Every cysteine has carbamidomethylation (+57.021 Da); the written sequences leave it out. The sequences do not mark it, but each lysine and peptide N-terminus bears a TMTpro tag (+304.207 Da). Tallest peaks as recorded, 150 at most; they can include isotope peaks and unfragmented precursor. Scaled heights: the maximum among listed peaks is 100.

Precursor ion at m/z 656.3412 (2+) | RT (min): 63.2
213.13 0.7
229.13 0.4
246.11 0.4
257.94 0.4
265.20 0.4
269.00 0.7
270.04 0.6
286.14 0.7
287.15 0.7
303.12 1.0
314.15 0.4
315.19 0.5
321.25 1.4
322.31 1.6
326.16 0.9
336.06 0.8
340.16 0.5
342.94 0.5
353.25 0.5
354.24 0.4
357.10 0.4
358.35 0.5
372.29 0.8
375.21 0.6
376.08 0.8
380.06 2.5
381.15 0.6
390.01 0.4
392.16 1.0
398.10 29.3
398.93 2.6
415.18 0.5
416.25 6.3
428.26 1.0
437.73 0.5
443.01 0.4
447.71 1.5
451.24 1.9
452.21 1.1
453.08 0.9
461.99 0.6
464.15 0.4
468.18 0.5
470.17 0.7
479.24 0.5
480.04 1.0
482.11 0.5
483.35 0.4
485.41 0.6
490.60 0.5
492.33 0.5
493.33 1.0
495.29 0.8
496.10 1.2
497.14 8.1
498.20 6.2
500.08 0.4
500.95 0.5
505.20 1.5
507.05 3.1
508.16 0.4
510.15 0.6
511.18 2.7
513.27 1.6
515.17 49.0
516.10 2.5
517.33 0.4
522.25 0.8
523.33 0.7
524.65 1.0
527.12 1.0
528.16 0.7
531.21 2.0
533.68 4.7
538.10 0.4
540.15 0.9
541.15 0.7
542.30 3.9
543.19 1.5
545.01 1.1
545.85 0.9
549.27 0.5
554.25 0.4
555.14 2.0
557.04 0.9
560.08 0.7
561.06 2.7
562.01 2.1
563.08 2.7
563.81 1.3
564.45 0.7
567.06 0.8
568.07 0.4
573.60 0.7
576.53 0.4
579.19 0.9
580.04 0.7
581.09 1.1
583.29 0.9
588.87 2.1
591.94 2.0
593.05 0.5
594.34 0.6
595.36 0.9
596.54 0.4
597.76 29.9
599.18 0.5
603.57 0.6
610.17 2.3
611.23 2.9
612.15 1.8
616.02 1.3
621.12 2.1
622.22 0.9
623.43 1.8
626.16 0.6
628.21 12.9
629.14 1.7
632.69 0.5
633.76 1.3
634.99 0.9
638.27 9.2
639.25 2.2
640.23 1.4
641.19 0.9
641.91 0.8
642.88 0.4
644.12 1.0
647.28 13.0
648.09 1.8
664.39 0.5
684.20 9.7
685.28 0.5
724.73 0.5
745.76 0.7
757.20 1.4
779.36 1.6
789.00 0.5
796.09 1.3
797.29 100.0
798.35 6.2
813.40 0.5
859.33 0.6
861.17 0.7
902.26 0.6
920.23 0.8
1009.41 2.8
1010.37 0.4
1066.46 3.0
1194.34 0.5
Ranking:
* SYELPDGQV - high
Modifications: only the fixed ones | Elemental formula: C52[13C]7H91N11[15N]2O20 | Precursor mass error: -0.0 ppm | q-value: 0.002 | Termini: one end was not made by the enzyme | Residues whose order the peaks leave open: S1-E3, P5-D6, Q8-V9
Labelled peaks: 515.17 = y5; 628.21 = y6; 684.20 = b3; 797.29 = b4; 1009.41 = b6; 1066.46 = b7; 497.14 = y5-18; 610.17 = y6-18; 611.23 = y6-17; 647.28 = prec-18^2; 516.10 = y5 13C; 629.14 = y6 13C; 685.28 = b3 13C; 798.35 = b4 13C; 1010.37 = b6 13C

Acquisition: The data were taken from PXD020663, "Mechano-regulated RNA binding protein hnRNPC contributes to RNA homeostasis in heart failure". The sample originates from Homo sapiens. Protease: trypsin. Spectra were acquired by CID fragmentation; the instrument was Orbitrap Fusion Lumos. Expect fragment mass errors of up to 0.5 m/z.